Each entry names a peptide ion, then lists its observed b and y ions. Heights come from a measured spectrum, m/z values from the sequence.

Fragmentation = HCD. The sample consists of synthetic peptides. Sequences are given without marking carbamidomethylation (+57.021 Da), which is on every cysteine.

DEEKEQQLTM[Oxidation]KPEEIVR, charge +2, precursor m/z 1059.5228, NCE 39
175.119, 49 <y1>
245.077, 71 <b2>
274.187, 12 <y2>
374.119, 23 <b3>
387.271, 20 <y3>
502.214, 8 <b4>
516.314, 23 <y4>
631.257, 31 <b5>
742.409, 100 <y6>
870.504, 32 <y7>
1118.587, 11 <y9>

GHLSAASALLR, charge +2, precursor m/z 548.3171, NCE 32
175.119, 15 <y1>
195.088, 100 <b2>
288.203, 2 <y2>
308.172, 39 <b3>
395.204, 7 <b4>
466.241, 5 <b5>
472.324, 2 <y4>
519.806, 7 <y10^2>
537.278, 3 <b6>
559.356, 7 <y5>
630.393, 9 <y6>
695.347, 2 <b8>
701.430, 16 <y7>
788.462, 59 <y8>
808.431, 2 <b9>
901.547, 52 <y9>

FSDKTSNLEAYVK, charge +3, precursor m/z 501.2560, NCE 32
147.113, 96 <y1>
235.108, 40 <b2>
246.181, 54 <y2>
409.245, 25 <y3>
480.282, 80 <y4>
576.817, 24 <y10^2>
609.324, 100 <y5>
634.330, 21 <y11^2>
677.846, 87 <y12^2>
722.408, 31 <y6>
780.352, 49 <b7>
836.451, 20 <y7>
923.483, 30 <y8>
1024.531, 43 <y9>

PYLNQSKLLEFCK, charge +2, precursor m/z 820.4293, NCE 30
147.113, 33 <y1>
261.123, 100 <b2>
307.143, 55 <y2>
374.207, 25 <b3>
454.212, 41 <y3>
488.250, 16 <b4>
583.254, 28 <y4>
616.309, 18 <b5>
633.829, 20 <y10^2>
690.371, 43 <y11^2>
696.339, 19 <y5>
771.903, 35 <y12^2>
809.423, 25 <y6>
831.436, 11 <b7>
937.518, 22 <y7>
944.520, 16 <b8>
1024.550, 37 <y8>
1057.604, 13 <b9>
1152.608, 20 <y9>
1186.647, 10 <b10>
1266.651, 40 <y10>
1379.735, 29 <y11>

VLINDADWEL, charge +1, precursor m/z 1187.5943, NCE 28
213.160, 50 <b2>
440.287, 27 <b4>
555.314, 57 <b5>
741.378, 100 <b7>
927.457, 63 <b8>
1056.500, 72 <b9>

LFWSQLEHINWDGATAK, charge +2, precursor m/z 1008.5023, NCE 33
147.113, 33 <y1>
218.150, 43 <y2>
261.160, 45 <b2>
319.198, 48 <y3>
390.235, 13 <y4>
447.256, 100 <y5>
534.271, 22 <b4>
556.778, 5 <y10^2>
562.283, 35 <y6>
662.330, 26 <b5>
677.841, 4 <y12^2>
741.870, 8 <y13^2>
748.362, 35 <y7>
775.414, 17 <b6>
785.378, 36 <b12^2>
785.386, 36 <y14^2>
813.889, 7 <b13^2>
862.405, 85 <y8>
878.426, 62 <y15^2>
904.456, 10 <b7>
951.960, 21 <y16^2>
975.489, 52 <y9>
1041.515, 42 <b8>
1112.548, 65 <y10>
1154.599, 28 <b9>
1241.591, 51 <y11>
1268.642, 18 <b10>
1354.675, 29 <y12>
1454.722, 4 <b11>
1482.734, 3 <y13>
1569.749, 28 <b12>
1569.766, 28 <y14>

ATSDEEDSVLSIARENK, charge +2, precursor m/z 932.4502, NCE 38
147.113, 6 <y1>
173.092, 24 <b2>
261.156, 11 <y2>
375.151, 13 <b4>
390.198, 2 <y3>
465.772, 2 <y8^2>
504.194, 7 <b5>
546.299, 16 <y4>
617.337, 42 <y5>
633.236, 2 <b6>
730.421, 25 <y6>
745.378, 2 <y13^2>
748.263, 2 <b7>
817.453, 85 <y7>
835.295, 5 <b8>
846.408, 3 <y15^2>
930.537, 100 <y8>
1029.605, 30 <y9>
1116.637, 58 <y10>
1231.664, 37 <y11>
1360.707, 25 <y12>
1489.749, 9 <y13>
1691.808, 2 <y15>

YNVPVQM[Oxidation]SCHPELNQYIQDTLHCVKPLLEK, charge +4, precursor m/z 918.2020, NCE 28
147.113, 2 <y1>
276.155, 1 <y2>
278.114, 100 <b2>
377.182, 21 <b3>
389.239, 2 <y3>
474.235, 1 <b4>
562.318, 2 <y9^2>
573.303, 1 <b5>
599.376, 5 <y5>
669.384, 2 <y11^2>
726.898, 1 <y12^2>
727.471, 1 <y6>
790.927, 1 <y13^2>
813.430, 3 <y20^3>
826.540, 1 <y7>
847.469, 1 <y14^2>
912.460, 3 <y22^3>
941.470, 1 <y23^3>
986.570, 2 <y8>
990.482, 2 <y24^3>
1033.168, 4 <y25^3>
1094.523, 1 <b27^3>
1098.542, 50 <y27^3>
1123.629, 3 <y9>
1131.565, 5 <y28^3>
1132.218, 11 <b28^3>
1219.641, 5 <y20^2>
1368.186, 1 <y22^2>

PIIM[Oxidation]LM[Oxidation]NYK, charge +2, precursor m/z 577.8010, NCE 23
147.113, 33 <y1>
211.144, 100 <b2>
324.228, 20 <b3>
424.219, 8 <y3>
471.264, 19 <b4>
472.733, 20 <y7^2>
529.275, 17 <y8^2>
684.339, 25 <y5>
731.383, 13 <b6>
831.374, 28 <y6>
944.458, 77 <y7>
1057.542, 12 <y8>